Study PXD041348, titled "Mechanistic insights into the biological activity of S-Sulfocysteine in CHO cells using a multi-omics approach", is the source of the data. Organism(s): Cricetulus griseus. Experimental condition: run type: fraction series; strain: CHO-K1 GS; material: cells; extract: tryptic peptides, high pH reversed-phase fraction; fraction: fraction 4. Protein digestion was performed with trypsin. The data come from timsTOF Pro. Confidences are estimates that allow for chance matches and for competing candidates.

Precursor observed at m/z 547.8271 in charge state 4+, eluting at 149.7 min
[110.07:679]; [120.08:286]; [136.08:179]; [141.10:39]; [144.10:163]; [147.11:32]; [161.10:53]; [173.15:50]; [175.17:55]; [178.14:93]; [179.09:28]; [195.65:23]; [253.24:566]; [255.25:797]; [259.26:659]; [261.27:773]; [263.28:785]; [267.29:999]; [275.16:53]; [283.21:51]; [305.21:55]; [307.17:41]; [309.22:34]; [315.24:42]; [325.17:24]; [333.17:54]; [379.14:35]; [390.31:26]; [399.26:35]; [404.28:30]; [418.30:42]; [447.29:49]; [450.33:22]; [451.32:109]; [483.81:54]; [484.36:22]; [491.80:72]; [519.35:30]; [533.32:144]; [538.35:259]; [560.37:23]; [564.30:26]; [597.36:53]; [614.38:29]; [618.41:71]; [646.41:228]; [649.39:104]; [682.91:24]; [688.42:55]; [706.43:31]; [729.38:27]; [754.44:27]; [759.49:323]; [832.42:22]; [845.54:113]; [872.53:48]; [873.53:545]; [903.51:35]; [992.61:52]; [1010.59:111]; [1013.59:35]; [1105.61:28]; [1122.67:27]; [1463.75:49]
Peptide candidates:
1. (+304.21)-IDLLNHLIQASQSK(+304.21) | very strong
Mods: a TMTpro tag on the N-terminus and a TMTpro tag on K14
Error: -3.6 ppm
Explained intensity: 28%
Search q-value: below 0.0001
Neutral mass: 2187.279 Da
Order taken from the database: L7-Q9, A10-Q12
Annotated peaks: immonium H 110.07; b5 873.53; b4 759.49; y2 538.35; b3 646.41; b2 533.32; a5 845.54; b6 1010.59; y1 451.32; a3 618.41; whole tag 305.21; b1 418.30; b9++ 682.91